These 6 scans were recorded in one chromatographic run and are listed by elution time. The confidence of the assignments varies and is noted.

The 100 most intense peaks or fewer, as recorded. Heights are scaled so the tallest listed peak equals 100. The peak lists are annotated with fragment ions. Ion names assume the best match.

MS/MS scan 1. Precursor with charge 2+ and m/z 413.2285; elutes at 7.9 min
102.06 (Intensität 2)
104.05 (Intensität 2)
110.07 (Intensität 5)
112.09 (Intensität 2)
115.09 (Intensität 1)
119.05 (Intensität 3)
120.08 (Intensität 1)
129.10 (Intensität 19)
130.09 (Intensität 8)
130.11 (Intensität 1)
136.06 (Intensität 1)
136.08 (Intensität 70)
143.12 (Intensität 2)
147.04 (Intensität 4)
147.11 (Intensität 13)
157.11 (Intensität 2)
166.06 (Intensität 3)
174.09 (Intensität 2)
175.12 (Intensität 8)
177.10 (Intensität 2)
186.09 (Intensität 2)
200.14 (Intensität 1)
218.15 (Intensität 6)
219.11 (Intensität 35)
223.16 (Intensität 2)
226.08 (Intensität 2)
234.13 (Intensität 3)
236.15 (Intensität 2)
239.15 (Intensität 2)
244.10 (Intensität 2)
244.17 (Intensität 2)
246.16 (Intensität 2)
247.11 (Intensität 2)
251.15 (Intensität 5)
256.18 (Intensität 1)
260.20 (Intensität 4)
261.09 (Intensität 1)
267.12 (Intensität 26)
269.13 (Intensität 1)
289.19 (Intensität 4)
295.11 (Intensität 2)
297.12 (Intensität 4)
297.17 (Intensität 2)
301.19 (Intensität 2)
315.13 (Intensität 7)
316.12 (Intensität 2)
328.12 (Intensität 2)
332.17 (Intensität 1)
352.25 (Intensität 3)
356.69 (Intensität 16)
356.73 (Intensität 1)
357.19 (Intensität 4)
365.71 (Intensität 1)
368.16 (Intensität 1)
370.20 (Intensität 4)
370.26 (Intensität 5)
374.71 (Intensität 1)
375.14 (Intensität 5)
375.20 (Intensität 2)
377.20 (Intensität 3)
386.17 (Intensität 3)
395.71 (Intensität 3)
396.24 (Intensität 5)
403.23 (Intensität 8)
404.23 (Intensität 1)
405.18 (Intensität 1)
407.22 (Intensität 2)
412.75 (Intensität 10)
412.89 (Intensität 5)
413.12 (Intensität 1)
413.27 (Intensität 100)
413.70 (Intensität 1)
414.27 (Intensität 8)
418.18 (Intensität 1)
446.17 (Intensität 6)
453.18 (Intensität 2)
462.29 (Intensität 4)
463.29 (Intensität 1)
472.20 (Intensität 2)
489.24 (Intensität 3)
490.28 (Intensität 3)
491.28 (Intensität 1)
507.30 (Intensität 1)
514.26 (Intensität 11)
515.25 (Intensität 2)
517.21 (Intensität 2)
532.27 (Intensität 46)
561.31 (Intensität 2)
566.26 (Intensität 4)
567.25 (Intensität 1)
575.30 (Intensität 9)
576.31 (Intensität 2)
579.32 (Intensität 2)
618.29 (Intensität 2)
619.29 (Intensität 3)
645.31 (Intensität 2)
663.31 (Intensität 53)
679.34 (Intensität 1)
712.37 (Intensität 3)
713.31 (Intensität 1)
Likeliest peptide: no reliable match

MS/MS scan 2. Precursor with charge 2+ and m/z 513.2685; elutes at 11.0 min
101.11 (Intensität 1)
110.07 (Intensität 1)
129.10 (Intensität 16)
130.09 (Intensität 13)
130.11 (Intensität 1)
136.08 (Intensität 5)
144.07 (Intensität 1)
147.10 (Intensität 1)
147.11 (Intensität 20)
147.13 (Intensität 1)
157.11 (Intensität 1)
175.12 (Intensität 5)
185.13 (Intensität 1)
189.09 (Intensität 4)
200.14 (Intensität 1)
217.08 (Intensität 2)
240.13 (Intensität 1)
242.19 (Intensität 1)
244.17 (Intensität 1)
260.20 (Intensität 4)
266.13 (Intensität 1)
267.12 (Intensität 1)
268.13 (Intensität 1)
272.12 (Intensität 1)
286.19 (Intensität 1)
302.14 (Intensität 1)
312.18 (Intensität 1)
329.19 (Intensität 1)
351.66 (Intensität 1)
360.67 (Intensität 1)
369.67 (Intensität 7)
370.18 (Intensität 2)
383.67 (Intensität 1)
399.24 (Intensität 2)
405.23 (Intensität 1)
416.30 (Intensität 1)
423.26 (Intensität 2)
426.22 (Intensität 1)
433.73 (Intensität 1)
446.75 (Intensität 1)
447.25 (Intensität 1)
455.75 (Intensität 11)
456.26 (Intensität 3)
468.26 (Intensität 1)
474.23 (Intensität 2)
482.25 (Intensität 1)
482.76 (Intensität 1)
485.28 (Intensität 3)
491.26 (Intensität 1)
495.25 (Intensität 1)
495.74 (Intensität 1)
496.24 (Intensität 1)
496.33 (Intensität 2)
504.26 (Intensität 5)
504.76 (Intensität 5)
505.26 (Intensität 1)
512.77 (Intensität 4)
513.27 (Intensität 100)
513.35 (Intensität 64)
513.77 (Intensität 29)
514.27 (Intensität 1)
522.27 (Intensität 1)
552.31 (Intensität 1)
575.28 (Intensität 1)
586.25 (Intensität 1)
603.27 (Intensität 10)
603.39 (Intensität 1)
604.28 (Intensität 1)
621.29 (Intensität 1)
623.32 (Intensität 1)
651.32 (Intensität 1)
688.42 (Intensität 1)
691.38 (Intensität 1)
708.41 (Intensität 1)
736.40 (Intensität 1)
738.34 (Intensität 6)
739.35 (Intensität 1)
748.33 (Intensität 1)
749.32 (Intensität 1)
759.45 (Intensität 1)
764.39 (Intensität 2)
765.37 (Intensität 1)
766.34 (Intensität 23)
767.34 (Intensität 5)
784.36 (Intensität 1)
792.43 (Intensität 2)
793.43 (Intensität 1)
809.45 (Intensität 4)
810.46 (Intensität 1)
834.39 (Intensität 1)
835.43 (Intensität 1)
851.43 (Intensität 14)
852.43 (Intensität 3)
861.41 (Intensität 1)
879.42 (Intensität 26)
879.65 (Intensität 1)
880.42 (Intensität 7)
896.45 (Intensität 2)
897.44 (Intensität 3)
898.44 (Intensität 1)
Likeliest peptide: not identified

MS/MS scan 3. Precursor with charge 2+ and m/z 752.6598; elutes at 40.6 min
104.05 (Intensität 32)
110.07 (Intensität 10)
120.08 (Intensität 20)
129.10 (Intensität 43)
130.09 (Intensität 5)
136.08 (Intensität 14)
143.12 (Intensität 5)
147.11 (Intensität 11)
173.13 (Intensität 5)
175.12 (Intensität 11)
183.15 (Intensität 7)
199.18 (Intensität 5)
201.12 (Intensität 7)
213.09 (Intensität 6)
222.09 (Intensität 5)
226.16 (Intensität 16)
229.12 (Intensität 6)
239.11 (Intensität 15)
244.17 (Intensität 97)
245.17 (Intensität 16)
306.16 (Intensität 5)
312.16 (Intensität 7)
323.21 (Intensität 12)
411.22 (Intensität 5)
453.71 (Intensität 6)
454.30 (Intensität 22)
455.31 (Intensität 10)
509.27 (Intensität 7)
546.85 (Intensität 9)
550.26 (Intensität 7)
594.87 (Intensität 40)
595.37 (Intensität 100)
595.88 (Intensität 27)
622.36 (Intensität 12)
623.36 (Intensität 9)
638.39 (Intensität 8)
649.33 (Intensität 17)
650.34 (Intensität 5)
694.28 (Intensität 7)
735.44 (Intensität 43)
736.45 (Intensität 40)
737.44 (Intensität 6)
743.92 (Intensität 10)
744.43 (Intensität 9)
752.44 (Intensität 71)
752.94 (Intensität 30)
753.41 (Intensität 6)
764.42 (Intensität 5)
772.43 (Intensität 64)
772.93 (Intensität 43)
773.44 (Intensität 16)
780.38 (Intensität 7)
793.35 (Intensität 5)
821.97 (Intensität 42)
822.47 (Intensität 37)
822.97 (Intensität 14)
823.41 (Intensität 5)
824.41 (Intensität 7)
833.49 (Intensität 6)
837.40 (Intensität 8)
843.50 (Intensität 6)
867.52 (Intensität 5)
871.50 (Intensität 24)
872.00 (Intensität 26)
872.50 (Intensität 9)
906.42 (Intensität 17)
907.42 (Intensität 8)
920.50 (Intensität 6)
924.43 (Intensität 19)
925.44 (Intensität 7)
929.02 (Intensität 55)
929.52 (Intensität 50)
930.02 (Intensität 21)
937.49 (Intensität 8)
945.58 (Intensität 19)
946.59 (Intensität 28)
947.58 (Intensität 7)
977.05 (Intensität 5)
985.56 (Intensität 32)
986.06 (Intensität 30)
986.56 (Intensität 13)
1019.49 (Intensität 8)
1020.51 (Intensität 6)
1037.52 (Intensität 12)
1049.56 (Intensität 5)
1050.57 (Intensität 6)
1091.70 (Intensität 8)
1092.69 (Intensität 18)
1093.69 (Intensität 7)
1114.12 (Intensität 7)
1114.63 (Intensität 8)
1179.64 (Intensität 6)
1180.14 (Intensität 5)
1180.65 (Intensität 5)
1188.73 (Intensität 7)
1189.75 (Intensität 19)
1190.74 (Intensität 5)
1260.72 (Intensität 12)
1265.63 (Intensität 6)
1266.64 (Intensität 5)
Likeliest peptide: unknown

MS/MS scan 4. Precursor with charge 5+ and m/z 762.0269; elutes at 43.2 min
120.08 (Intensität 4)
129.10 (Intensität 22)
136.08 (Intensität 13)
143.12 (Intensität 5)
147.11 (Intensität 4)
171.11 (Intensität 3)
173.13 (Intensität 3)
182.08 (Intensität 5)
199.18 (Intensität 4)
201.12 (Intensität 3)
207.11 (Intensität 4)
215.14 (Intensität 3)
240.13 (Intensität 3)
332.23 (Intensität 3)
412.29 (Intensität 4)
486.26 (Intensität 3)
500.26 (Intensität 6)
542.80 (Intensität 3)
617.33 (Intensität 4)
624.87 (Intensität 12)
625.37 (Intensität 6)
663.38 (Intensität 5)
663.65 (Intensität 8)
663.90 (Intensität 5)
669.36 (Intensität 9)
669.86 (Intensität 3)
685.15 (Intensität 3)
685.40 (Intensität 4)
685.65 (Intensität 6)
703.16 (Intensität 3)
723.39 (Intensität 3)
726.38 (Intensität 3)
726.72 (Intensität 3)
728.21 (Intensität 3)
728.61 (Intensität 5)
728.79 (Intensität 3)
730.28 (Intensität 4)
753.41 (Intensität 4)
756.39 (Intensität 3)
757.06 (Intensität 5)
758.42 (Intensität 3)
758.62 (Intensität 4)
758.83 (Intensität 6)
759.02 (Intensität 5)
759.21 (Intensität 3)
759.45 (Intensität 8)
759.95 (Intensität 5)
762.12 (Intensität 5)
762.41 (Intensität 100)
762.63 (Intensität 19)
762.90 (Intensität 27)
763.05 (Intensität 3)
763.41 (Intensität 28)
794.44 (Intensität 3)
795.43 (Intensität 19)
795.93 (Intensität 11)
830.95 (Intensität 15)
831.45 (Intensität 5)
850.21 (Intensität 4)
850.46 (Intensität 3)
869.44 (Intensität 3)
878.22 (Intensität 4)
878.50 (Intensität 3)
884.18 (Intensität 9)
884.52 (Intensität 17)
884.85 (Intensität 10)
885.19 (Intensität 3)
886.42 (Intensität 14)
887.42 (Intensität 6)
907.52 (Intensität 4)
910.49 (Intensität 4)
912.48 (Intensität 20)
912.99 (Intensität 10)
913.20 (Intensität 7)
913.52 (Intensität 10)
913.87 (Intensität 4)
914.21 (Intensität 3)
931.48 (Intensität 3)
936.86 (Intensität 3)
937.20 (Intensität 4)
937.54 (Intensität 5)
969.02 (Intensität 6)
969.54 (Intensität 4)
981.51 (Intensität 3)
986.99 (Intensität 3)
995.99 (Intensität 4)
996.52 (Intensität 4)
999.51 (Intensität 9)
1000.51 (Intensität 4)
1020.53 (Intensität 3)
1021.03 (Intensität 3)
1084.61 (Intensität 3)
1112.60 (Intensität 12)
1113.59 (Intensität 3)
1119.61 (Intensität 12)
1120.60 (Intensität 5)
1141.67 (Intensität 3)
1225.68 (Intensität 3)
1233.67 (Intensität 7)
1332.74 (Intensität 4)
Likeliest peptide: none found
A peptide near this m/z would explain some peaks: GKNAIESADILIYAGSLVNPEVLEYNKK/4 at m/z 762.92, with 147.11 = y1 | 794.44 = y6 | 999.51 = b10 | 1112.60 = b11 | 1119.61 = y9 | 1225.68 = b12

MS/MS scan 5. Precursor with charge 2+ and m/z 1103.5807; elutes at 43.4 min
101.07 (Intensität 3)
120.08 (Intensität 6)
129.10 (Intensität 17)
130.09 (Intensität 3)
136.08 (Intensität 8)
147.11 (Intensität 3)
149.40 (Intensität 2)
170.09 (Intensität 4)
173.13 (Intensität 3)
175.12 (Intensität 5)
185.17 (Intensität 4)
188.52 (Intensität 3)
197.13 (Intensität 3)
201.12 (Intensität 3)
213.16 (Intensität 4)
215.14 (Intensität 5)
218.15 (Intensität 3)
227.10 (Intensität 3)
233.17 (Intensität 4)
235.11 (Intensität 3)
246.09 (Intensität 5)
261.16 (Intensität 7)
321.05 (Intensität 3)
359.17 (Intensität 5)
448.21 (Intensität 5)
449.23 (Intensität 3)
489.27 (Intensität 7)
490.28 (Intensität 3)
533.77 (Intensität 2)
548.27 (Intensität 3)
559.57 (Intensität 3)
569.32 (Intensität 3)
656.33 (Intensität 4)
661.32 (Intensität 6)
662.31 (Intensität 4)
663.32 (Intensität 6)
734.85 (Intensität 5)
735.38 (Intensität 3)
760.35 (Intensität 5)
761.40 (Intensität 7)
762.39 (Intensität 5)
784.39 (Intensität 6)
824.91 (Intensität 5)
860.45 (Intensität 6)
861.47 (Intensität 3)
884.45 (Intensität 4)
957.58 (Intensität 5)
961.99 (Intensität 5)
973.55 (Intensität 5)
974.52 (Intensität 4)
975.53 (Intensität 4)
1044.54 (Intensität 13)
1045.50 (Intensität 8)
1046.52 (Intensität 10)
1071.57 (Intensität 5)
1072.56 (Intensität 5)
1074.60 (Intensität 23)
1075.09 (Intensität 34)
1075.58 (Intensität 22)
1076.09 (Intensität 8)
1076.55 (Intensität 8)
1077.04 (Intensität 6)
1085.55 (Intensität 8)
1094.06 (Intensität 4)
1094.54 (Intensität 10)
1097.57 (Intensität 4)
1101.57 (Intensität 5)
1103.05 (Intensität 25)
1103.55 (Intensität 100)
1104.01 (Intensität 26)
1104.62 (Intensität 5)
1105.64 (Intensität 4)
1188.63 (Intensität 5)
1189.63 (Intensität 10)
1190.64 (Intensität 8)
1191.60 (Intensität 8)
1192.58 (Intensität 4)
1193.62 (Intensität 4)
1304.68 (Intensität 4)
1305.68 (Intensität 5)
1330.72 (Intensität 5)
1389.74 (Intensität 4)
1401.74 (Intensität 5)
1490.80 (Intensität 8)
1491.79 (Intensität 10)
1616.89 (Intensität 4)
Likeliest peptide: unassigned

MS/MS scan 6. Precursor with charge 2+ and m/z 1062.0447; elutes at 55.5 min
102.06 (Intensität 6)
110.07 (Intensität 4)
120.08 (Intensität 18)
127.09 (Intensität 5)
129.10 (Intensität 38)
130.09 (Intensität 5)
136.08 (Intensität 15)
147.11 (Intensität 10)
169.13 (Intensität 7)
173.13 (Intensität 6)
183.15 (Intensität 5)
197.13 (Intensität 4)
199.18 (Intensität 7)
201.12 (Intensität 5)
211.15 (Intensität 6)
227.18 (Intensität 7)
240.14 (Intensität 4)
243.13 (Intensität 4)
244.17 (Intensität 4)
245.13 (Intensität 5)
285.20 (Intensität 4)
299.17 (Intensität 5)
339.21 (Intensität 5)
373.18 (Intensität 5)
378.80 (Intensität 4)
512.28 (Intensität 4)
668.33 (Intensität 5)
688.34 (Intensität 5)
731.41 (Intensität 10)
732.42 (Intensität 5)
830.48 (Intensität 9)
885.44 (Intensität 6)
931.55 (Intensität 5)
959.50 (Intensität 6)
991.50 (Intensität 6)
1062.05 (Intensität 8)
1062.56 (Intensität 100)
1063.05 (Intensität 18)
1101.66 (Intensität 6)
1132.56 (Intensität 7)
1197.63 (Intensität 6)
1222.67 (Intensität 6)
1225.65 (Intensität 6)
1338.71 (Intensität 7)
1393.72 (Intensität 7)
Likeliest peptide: none found

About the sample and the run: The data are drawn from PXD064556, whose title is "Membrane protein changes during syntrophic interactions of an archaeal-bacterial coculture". The study's record names Nitratidesulfovibrio vulgaris str. Hildenborough and Methanococcus maripaludis S2. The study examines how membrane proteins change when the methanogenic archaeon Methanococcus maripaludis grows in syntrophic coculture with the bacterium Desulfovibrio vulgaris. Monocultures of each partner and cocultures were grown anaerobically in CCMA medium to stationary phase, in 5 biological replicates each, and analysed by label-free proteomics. enzyme=trypsin. Instrument: Orbitrap Exploris 480 (fragmentation by HCD).